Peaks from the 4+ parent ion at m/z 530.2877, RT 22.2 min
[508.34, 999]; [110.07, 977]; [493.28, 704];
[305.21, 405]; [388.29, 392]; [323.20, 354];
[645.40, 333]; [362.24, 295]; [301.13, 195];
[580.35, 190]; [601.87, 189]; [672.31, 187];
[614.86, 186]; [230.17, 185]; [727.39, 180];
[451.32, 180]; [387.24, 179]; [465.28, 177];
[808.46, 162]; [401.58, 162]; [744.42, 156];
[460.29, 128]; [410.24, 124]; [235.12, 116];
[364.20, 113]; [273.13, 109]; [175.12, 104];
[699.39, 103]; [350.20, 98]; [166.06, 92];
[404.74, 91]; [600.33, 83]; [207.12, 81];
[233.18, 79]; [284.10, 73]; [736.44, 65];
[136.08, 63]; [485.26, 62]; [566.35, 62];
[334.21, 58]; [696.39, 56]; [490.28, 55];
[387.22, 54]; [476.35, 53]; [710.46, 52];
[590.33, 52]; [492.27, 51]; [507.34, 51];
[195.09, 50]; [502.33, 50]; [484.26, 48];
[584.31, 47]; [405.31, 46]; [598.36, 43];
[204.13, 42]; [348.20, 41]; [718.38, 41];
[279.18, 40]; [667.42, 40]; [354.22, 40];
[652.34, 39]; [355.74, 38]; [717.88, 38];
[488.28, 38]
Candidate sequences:
1) (tmtpro)-GMPHK(tmtpro)C(triox)YHGK(tmtpro) - strong
Modifications: a TMTpro tag on the N-terminus, a TMTpro tag on K5, trioxidation on C6 and a TMTpro tag on K10
Elemental formula: C74[13C]21H151N19[15N]6O24S2
Theoretical neutral mass: 2117.1332 Da
Precursor error: -5.4 ppm
Bond coverage: 9 of 9
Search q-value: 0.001
From protein: Large ribosomal subunit protein eL21 (RPL21, P46778)
Location: 51-60
Protein's organism: Homo sapiens
Neutral mass: 2117.122 Da
Annotation: imm H at 110.07 | imm Y at 136.08 | int. HG at 195.09 | int. PH-CO at 207.12 | int. PH at 235.12 | int. YH-CO at 273.13 | int. YH at 301.13 | tag ion at 305.21 | y3++ at 323.20 | b1+ at 362.24 | b4++ at 364.20 | b5+++ at 387.24 | y4++ at 404.74 | y1+ at 451.32 | a2+ at 465.28 | b2+ at 493.28 | y2+ at 508.34 | b5++ at 580.35 | int. K(tmtpro)C(triox) at 584.31 | b3+ at 590.33 | y3+ at 645.40 | int. PHK(tmtpro) at 667.42 | y6++ at 696.39 | a4+ at 699.39 | b4+ at 727.39 | y4+ at 808.46

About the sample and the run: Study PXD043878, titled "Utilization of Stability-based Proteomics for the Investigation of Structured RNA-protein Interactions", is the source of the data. The sample originates from Homo sapiens. Sample conditions: strain: LNCaP; material: nuclear lysate. The peptides result from digestion with trypsin. Instrument = Orbitrap Exploris 480; fragmentation = HCD.